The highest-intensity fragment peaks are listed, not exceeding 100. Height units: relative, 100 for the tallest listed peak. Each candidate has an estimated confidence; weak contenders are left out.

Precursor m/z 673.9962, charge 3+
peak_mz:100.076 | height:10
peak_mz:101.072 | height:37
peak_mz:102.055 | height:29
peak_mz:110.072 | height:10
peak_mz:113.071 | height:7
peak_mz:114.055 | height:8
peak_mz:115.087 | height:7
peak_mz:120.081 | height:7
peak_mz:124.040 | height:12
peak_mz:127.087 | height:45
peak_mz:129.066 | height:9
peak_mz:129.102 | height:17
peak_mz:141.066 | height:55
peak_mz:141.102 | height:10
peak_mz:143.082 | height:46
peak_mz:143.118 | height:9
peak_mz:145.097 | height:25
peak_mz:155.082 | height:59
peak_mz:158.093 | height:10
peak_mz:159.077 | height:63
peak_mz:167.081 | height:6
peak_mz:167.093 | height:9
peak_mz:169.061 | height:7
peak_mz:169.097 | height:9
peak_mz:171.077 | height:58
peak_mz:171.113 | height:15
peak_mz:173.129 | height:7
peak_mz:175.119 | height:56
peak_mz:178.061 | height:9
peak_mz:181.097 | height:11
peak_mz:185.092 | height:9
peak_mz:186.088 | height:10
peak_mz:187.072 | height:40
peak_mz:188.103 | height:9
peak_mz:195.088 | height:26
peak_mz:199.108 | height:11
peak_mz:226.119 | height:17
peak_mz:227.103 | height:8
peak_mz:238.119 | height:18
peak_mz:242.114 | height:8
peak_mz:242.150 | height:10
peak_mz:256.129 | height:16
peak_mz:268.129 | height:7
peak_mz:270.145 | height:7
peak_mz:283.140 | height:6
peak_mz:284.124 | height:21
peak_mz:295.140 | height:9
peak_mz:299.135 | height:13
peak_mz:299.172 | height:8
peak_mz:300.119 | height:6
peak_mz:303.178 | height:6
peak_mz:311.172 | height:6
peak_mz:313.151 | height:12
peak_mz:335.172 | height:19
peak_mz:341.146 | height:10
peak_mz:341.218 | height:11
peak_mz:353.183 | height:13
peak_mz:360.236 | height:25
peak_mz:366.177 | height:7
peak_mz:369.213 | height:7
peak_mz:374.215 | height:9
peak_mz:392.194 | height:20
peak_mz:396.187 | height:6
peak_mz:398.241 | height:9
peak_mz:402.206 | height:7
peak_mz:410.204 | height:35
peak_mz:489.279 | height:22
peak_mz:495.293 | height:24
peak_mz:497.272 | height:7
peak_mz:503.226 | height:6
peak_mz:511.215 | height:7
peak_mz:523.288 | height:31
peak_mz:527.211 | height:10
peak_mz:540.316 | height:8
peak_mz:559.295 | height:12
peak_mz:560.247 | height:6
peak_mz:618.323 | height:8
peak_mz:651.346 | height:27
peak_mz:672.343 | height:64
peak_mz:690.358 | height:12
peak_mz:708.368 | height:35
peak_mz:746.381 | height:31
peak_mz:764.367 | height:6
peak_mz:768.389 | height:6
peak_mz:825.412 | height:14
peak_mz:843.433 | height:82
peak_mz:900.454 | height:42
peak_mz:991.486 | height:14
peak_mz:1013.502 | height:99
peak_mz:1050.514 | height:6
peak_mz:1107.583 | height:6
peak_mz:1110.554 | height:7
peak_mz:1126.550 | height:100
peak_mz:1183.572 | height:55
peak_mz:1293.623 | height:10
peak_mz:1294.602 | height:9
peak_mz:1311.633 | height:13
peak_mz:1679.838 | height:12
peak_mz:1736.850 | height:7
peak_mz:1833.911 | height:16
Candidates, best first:
1) GEPGPTGIQGP(ox)P(ox)GPAGEEGKR (75%)
Observed mass: 2018.967 Da
Identified fragments: imm(Q) (101.072), imm(E) (102.055), y1-17 (158.093), a2 (159.077), b2-18 (169.061), y1 (175.119), b2 (187.072), internal-GPA (226.119), a3 (256.129), internal-P(ox)GP (268.129), internal-GPAG (283.140), b3 (284.124), internal-QGP(ox) (299.135), internal-GIQ (299.172), a4 (313.151), b4 (341.146), internal-PGPT (353.183), y3 (360.236), internal-PTGI (369.213), internal-P(ox)GPAG (396.187), internal-PGPTG (410.204), y4 (489.279), internal-PTGIQ (497.272), internal-PGPTGI (523.288), y5 (618.323), y7 (746.381), y8 (843.433), y9 (900.454), y10 (1013.502), y11 (1126.550), y12 (1183.572), y13-18 (1293.623), y13-17 (1294.602), y13 (1311.633), y17 (1679.838), y18 (1736.850), y19 (1833.911)

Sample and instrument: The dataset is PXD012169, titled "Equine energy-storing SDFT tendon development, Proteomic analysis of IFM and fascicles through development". The sample was prepared from Equus caballus. Conditions of this sample: material: superficial digital flexor tendon fascicles. The peptides result from digestion with trypsin. The measurements were made on Q Exactive.